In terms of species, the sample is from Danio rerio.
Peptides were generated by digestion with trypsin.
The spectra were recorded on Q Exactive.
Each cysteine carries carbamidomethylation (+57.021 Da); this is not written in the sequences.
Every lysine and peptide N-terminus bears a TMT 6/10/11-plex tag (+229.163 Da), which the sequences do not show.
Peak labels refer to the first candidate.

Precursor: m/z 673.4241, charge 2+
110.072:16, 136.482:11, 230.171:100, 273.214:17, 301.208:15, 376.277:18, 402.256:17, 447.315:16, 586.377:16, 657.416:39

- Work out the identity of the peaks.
  230.171 tag ion, 273.214 a1, 301.208 b1, 376.277 y1, 402.256 b2, 447.315 y2, 586.377 b4, 657.416 b5

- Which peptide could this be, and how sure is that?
  ATIAALEAK
Certainty: 0.99

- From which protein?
  Myosin-9 isoform X1 (myh9b, A0AC58J082), residues 1810 to 1818; it is shared, with other genes numbering 1.

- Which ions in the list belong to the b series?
  b1, b2, b4 and b5.

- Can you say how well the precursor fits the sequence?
  Calculated m/z 673.4264 implies an error of -3.4 ppm.

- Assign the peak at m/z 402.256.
  m/z 402.256 is due to b2, that is, the first 2 residues (AT), charge 1+.